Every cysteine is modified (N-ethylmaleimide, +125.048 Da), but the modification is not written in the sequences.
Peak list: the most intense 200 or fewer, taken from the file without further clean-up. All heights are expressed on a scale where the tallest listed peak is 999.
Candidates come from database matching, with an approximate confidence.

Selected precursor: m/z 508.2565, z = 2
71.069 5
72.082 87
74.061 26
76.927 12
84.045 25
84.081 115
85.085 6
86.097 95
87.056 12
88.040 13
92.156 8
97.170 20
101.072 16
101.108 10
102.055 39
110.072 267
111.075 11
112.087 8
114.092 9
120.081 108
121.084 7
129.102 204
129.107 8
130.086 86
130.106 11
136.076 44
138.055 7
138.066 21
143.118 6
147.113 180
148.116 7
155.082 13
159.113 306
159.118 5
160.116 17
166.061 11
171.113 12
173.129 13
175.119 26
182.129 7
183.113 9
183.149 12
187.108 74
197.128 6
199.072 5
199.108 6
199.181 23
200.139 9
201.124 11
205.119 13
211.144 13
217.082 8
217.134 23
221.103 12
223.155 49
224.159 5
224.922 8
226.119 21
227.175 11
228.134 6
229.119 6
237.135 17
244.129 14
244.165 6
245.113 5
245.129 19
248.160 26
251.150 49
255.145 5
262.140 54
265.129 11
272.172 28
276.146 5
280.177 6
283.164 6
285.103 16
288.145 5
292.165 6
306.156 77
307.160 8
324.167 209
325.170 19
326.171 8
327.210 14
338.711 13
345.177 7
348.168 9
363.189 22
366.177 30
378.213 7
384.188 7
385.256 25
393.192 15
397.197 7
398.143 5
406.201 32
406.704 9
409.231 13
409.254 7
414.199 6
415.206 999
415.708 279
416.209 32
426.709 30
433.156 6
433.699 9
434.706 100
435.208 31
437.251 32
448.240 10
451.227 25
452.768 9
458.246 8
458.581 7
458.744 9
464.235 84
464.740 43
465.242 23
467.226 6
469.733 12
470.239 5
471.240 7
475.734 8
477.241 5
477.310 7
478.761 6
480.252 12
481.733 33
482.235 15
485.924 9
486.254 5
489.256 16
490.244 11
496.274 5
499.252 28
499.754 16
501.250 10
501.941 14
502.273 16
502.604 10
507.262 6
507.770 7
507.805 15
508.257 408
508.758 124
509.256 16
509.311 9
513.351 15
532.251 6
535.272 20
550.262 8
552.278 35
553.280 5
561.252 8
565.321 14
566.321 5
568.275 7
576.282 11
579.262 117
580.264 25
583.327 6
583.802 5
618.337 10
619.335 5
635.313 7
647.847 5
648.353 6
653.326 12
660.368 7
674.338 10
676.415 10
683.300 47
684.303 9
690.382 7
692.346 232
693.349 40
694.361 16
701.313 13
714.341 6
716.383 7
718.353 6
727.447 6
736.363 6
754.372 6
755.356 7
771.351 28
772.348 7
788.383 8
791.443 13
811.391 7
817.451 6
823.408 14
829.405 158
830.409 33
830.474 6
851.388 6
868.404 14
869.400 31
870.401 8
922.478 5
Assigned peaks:
72.082  imm V
74.061  imm T
84.081  imm K-NH3
85.085  imm K-NH3 isotope
86.097  imm L/I
88.040  imm D
101.108  imm K
110.072  imm H
111.075  imm H isotope
129.102  y1-H2O
130.086  y1-NH3
130.106  y1-H2O isotope
147.113  y1
148.116  y1 isotope
159.113  a2
160.116  a2 isotope
187.108  b2
199.072  internal-DT-H2O
201.124  internal-ID-CO
217.082  internal-DT
223.155  internal-HI-CO
224.159  internal-HI-CO isotope
229.119  internal-ID
237.135  internal-VH
244.129  y2-H2O
245.113  y2-NH3
251.150  internal-HI
262.140  y2
306.156  b3-H2O
307.160  b3-H2O isotope
324.167  b3
325.170  b3 isotope
326.171  b3 2nd isotope
345.177  y3-H2O
363.189  y3
366.177  internal-HID
406.201  y7-H2O++
406.704  y7-H2O++ isotope
409.254  a4
415.206  y7++
415.708  y7++ isotope
416.209  y7++ 2nd isotope
433.156  internal-DTTD
437.251  b4
464.235  y4
465.242  y4 isotope
467.226  internal-HIDT
499.252  precursor-H2O++
499.754  precursor-H2O++ isotope
508.257  precursor++
508.758  precursor++ isotope
509.256  precursor++ 2nd isotope
552.278  b5
553.280  b5 isotope
561.252  y5-H2O
579.262  y5
580.264  y5 isotope
635.313  b6-H2O
653.326  b6
674.338  y6-H2O
692.346  y6
693.349  y6 isotope
736.363  b7-H2O
754.372  b7
811.391  y7-H2O
829.405  y7
830.409  y7 isotope
851.388  b8-H2O
869.400  b8
870.401  b8 isotope
Match: SVHIDTTDK
ID confidence: 99%
Modifications: none; Backbone bonds with an ion: 7 of 8; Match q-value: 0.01; From protein: Staphylococcal nuclease domain-containing protein 1 (Tudor-SN, Q9W0S7); Species: Drosophila melanogaster; Observed mass: 1014.498 Da; Cleavage: one end was not made by the enzyme; Residues the ladder does not order: S1-V2

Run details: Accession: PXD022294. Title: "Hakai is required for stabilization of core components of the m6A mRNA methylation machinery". Sampled organism(s): Drosophila melanogaster. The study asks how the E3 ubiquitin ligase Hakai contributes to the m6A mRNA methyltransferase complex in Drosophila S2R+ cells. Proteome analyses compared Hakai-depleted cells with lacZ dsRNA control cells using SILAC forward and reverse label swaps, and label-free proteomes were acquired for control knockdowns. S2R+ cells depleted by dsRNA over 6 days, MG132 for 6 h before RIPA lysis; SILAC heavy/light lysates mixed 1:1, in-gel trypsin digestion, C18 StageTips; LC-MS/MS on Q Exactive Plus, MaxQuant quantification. Sample conditions: strain: S2R+; material: cells; genotype: control knockdown (lacZ dsRNA). Proteins were cut into peptides with trypsin. Mass spectrometer Q Exactive Plus, fragmentation HCD.